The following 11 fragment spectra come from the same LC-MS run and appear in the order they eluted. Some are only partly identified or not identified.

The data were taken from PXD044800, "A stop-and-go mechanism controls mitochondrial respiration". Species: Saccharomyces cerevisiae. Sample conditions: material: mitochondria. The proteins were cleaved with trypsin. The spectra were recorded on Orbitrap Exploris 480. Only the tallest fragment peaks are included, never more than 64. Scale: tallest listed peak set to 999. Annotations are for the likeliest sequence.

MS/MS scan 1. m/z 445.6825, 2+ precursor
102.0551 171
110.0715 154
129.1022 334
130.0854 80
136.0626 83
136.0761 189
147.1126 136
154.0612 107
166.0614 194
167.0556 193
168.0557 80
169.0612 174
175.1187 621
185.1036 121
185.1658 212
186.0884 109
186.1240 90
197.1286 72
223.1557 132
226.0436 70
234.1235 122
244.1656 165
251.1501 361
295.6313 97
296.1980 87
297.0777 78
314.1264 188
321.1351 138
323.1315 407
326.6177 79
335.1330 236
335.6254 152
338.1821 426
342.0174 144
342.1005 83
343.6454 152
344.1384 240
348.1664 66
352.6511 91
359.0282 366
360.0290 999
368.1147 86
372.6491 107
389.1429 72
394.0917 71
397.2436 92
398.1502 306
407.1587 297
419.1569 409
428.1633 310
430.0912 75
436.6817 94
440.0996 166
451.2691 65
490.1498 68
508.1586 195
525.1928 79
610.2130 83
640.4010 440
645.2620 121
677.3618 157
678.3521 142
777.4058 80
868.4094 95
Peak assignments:
175.1187: y1
338.1821: y2
451.2691: y3
295.6313: y4^2
352.6511: y5^2
440.0996: b4
343.6454: y5-H2O^2
344.1384: y5-NH3^2
372.6491: y6-NH3^2
169.0612: b2-H2O
102.0551: a1
436.6817: precursor-H2O^2
136.0761: immonium Y
Sequence: EGNDLYR and an aluminium ion in place of three protons (+23.958 Da), position not fixed by the fragments [very likely]
Observed mass: 889.350 Da

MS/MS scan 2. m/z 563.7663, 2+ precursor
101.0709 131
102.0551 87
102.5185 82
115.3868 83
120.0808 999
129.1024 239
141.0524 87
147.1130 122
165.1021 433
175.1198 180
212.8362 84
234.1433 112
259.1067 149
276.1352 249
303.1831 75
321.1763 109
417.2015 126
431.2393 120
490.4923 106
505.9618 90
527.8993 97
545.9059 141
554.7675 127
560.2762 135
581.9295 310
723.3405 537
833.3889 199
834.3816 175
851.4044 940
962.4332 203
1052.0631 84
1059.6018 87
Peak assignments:
175.1198: y1
303.1831: y2
431.2393: y3
560.2762: y4
723.3405: y5
851.4044: y6
276.1352: b2
834.3816: y6-NH3
962.4332: y7-NH3
259.1067: b2-NH3
554.7675: precursor-H2O^2
101.0709: immonium Q
120.0808: immonium F
Sequence: FQQYQ[Deamidated]QQR [very likely]
Mass error: -2.0 ppm
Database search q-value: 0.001
Observed mass: 1125.518 Da

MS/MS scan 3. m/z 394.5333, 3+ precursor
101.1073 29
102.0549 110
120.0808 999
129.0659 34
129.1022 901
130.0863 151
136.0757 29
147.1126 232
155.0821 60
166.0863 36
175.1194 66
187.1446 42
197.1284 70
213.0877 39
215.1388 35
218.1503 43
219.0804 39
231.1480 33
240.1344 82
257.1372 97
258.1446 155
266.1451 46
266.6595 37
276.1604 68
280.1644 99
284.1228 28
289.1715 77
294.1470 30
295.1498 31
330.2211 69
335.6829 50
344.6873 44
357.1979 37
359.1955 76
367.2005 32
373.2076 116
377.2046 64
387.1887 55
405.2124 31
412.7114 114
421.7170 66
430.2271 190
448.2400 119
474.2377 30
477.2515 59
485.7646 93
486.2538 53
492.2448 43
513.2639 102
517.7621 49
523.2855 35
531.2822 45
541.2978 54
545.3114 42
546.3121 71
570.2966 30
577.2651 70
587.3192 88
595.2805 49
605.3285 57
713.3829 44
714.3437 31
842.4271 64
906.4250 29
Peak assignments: no ion series assigned
Sequence: not identified
Observed mass: 1180.578 Da

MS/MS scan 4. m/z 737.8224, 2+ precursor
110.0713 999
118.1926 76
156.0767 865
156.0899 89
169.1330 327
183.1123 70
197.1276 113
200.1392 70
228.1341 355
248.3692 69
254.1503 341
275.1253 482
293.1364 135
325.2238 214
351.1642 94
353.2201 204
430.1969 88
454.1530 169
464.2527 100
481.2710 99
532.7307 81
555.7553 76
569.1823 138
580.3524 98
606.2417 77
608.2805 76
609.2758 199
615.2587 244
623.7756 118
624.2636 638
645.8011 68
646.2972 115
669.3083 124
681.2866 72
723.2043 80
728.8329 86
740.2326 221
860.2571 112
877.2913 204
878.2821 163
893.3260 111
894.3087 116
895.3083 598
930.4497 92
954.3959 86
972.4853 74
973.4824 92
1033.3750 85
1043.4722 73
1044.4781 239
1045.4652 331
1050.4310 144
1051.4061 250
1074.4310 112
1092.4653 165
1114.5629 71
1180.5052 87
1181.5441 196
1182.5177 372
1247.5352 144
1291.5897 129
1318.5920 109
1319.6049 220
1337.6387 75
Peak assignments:
156.0767: y1
293.1364: y2
430.1969: y3
569.1823: y4
895.3083: y7
1051.4061: y9
1247.5352: y11
624.2636: y11^2
681.2866: y12^2
228.1341: b2
481.2710: b5
580.3524: b6
1045.4652: b10
1182.5177: b11
275.1253: y2-H2O
877.2913: y7-H2O
878.2821: y7-NH3
1033.3750: y9-H2O
615.2587: y11-H2O^2
464.2527: b5-NH3
200.1392: a2
728.8329: precursor-H2O^2
169.1330: PV-CO internal
197.1276: PV internal
254.1503: PVG internal
353.2201: PVGV internal
740.2326: PNDD[Cation:Al]HH internal
110.0713: immonium H
Sequence: LNPVGVPNDDHHH + an aluminium ion in place of three protons (+23.958 Da) (site open) [very likely]
Observed mass: 1473.630 Da

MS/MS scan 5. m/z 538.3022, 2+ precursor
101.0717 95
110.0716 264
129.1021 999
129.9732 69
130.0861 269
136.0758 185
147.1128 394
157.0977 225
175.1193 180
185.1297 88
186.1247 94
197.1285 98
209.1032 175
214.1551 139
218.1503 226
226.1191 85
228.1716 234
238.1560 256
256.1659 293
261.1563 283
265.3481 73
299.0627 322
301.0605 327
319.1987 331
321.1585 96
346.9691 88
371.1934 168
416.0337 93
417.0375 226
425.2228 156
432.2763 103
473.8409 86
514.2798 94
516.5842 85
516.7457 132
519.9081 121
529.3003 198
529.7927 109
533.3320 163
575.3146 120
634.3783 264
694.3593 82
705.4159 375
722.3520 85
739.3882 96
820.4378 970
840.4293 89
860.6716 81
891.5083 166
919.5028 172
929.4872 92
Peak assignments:
147.1128: y1
218.1503: y2
319.1987: y3
533.3320: y5
634.3783: y6
705.4159: y7
820.4378: y8
919.5028: y9
157.0977: b1
256.1659: b2
371.1934: b3
929.4872: b9
130.0861: y1-NH3
238.1560: b2-H2O
129.1021: a1
228.1716: a2
529.3003: precursor-H2O^2
529.7927: precursor-NH3^2
Sequence: [Formyl]-KVDATTITAK [very likely]
Mass error: -2.1 ppm
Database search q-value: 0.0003
Observed mass: 1074.590 Da

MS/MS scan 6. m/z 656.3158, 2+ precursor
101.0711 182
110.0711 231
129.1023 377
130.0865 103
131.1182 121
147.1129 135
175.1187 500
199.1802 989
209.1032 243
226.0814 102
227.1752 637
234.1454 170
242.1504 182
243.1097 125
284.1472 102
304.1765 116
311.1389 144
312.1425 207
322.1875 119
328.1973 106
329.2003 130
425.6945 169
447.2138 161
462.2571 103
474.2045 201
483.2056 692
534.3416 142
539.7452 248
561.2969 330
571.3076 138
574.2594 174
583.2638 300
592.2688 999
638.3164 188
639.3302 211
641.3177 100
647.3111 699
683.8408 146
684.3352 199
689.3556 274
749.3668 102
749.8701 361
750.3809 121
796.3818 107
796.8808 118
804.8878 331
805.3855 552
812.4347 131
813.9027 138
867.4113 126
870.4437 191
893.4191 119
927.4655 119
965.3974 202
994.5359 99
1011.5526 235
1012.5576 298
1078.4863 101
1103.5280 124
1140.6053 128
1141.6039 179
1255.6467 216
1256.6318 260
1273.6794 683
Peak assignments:
147.1129: y1
234.1454: y2
462.2571: y4
1103.5280: y9
209.1032: b2
322.1875: b3
534.3416: b5
425.6945: b7^2
965.3974: b8
483.2056: b8^2
1078.4863: b9
539.7452: b9^2
583.2638: b10^2
129.1023: y1-H2O
130.0865: y1-NH3
304.1765: b3-H2O
474.2045: b8-H2O^2
574.2594: b10-H2O^2
647.3111: precursor-H2O^2
110.0711: immonium H
Sequence: HALIVYDDLSK with a calcium ion in place of two protons (+37.947 Da) (unlocalised) [very likely]
Observed mass: 1310.617 Da

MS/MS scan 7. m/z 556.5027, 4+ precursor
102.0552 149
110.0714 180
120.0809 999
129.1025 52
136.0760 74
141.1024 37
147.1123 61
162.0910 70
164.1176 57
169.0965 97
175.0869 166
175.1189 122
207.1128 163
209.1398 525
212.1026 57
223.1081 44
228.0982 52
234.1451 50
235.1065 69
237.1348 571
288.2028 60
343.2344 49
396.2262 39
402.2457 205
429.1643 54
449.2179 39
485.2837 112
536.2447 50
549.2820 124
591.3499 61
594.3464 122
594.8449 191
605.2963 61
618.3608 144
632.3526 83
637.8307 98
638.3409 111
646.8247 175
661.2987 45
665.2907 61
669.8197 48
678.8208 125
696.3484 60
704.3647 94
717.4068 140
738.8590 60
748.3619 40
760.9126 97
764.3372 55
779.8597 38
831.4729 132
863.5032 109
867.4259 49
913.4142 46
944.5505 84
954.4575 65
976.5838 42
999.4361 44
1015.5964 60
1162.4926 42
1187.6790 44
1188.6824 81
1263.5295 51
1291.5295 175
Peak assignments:
175.1189: y1
288.2028: y2
402.2457: y3
549.2820: y4
696.3484: y5
678.8208: y10^2
779.8597: y11^2
237.1348: b2
449.2179: b4
536.2447: b5
665.2907: b6
485.2837: y4-CH4SO
632.3526: y5-CH4SO
646.8247: y10-CH4SO^2
669.8197: y10-H2O^2
209.1398: a2
429.1643: PDSE internal
661.2987: PRDYE internal
102.0552: immonium E
110.0714: immonium H
120.0809: immonium F
136.0760: immonium Y
Sequence: HVPDSEW[Oxidation]PRDYEFM[Oxidation]NIR [likely]
Observed mass: 2221.982 Da

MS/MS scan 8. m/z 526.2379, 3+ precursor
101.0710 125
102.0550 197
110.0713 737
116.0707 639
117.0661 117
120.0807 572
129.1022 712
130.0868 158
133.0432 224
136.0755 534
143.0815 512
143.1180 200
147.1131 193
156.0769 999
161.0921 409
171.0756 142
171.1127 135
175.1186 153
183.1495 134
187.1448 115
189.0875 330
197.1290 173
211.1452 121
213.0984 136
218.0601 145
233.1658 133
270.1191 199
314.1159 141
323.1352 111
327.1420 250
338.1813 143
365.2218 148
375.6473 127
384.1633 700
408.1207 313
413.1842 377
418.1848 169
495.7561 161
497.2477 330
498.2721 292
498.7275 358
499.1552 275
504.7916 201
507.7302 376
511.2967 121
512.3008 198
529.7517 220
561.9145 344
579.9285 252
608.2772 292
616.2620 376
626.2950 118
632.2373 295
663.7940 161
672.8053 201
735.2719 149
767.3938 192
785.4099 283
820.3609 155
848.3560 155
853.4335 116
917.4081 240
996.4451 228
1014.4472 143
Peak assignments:
156.0769: y1
213.0984: y2
270.1191: y3
327.1420: y4
384.1633: y5
497.2477: y6
529.7517: y11^2
189.0875: b2
632.2373: y7-H2O
171.0756: b2-H2O
161.0921: a2
110.0713: immonium H
133.0432: immonium C(cam)
Sequence: STLGC[Carbamidomethyl]PPTIEIGGGGH with an aluminium ion in place of three protons (+23.958 Da) (unlocalised) [very likely]
Observed mass: 1575.692 Da

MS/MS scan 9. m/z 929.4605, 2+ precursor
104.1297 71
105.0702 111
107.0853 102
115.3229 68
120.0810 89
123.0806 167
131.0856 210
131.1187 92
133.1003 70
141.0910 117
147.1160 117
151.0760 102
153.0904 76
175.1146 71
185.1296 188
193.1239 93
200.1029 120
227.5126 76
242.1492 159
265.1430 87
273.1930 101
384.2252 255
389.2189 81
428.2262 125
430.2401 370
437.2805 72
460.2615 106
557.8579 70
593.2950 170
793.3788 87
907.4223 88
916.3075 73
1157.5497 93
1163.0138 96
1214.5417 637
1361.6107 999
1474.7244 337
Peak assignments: no ion series assigned
Sequence: no reliable match
Observed mass: 1856.906 Da

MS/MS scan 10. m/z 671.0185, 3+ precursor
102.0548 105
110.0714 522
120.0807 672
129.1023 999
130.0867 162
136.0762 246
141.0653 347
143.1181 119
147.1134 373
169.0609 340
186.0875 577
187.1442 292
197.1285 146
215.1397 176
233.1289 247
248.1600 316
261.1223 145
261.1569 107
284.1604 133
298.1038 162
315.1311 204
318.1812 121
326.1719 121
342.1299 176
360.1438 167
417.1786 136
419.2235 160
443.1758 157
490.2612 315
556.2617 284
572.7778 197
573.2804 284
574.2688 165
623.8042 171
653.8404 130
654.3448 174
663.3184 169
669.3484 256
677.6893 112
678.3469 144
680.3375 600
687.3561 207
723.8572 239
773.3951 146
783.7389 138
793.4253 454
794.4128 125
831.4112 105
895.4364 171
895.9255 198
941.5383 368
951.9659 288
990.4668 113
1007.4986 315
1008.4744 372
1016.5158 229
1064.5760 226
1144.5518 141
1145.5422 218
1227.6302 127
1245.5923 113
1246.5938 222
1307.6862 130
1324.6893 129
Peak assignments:
147.1134: y1
261.1569: y2
318.1812: y3
419.2235: y4
490.2612: y5
680.3375: y6
793.4253: y7
1064.5760: y10
1227.6302: y11
1324.6893: y12
215.1397: b2
574.2688: b5
687.3561: b6
129.1023: y1-H2O
130.0867: y1-NH3
663.3184: y6-NH3
1307.6862: y12-NH3
653.8404: y12-H2O^2
654.3448: y12-NH3^2
197.1285: b2-H2O
326.1719: b3-H2O
556.2617: b5-H2O
669.3484: b6-H2O
187.1442: a2
342.1299: TEE-H2O internal
360.1438: TEE internal
102.0548: immonium E
136.0762: immonium Y
Sequence: ITEETIPYGTLIW[Trp->Kynurenin]ATGNK [very likely]
Mass error: +1.3 ppm
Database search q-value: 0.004
Observed mass: 2010.034 Da

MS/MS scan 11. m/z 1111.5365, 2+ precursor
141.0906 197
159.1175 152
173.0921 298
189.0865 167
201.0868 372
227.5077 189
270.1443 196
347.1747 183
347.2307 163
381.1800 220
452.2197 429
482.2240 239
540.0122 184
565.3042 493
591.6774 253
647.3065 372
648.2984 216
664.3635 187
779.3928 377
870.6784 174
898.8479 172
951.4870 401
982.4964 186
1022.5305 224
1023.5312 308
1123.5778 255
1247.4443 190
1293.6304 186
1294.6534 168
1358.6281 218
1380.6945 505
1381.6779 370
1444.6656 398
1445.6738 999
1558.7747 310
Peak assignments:
381.1800: y3
452.2197: y4
565.3042: y5
664.3635: y6
779.3928: y7
951.4870: y9
1022.5305: y10
1123.5778: y11
1444.6656: y14
189.0865: b2
1293.6304: y13-CH4SO
270.1443: b3-H2O
647.3065: b6-H2O
Sequence: STVETFISSM[Oxidation]TATADVLAM[Dioxidation]AK [very likely]
Mass error: +4.1 ppm
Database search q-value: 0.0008
Observed mass: 2221.058 Da